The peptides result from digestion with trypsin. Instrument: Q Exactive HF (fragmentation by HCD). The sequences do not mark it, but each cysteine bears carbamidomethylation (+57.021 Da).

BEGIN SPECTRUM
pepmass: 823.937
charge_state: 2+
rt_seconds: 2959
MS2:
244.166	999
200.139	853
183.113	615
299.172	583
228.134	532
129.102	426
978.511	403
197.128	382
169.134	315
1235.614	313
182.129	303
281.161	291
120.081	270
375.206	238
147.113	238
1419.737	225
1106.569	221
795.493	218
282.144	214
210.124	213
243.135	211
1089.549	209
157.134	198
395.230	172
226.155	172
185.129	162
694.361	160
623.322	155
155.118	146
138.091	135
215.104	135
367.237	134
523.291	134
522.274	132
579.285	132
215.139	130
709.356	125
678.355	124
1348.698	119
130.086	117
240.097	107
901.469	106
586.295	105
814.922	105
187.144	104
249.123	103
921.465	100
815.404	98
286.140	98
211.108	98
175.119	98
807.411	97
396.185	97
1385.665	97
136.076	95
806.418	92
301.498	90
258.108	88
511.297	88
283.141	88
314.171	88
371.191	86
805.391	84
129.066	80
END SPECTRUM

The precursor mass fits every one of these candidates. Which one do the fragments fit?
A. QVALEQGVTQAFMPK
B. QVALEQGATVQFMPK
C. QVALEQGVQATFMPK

C fits best. The number of matched b and y ions is 11 for A, 11 for B and 13 for C.

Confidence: very strong, 99%
Assigned peaks:
- imm(F), 120.08
- y1-H2O, 129.10
- y1-NH3, 130.09
- y1, 147.11
- int(AL-CO), 157.13
- int(AL), 185.13
- a2, 200.14
- b2-H2O, 210.12
- b2-NH3, 211.11
- int(LE-CO), 215.14
- y2-H2O, 226.16
- b2, 228.13
- int(EQ-H2O), 240.10
- int(LE), 243.14
- y2, 244.17
- int(TF), 249.12
- int(EQ), 258.11
- b3-H2O, 281.16
- b3-NH3, 282.14
- b3, 299.17
- int(ALE), 314.17
- int(LEQ), 371.19
- y3, 375.21
- b4-NH3, 395.23
- y4, 522.27
- b5-H2O, 523.29
- y5, 623.32
- y6, 694.36
- b7-NH3, 709.36
- y7-NH3, 805.39
- p-H2O++, 814.92
- y9, 978.51
- y10-NH3, 1089.55
- y10, 1106.57
- y11, 1235.61
- y12, 1348.70
- y13, 1419.74